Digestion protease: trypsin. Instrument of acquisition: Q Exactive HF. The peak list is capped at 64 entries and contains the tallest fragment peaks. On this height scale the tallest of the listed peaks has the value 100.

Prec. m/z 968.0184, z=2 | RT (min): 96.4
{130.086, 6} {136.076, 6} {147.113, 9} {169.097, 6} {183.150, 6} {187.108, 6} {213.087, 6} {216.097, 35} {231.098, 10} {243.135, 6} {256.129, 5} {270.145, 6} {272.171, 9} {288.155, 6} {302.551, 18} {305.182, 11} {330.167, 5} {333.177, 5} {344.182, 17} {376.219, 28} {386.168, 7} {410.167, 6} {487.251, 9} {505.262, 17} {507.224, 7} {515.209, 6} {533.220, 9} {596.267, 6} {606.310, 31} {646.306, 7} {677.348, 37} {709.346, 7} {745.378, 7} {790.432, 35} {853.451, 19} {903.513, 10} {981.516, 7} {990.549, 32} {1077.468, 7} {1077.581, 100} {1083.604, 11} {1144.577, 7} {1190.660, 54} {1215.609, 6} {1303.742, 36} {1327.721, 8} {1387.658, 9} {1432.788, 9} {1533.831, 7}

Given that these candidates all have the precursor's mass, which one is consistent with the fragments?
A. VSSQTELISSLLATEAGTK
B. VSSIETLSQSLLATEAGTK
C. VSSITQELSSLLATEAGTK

VSSQTELISSLLATEAGTK, labeled A.

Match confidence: confident, 99%
Peak annotations: y1-NH3 at 130.086; y1 at 147.113; b2-H2O at 169.097; b2 at 187.108; internal-TE-H2O at 213.087; internal-SQ at 216.097; internal-TE at 231.098; internal-EL at 243.135; b3-H2O at 256.129; y3-NH3 at 288.155; y3 at 305.182; internal-TEL at 344.182; y4 at 376.219; y5-H2O at 487.251; y5 at 505.262; y6 at 606.310; y7 at 677.348; b7 at 745.378; y8 at 790.432; y9 at 903.513; y10 at 990.549; y11 at 1077.581; y12 at 1190.660; y13 at 1303.742; y14 at 1432.788; y15 at 1533.831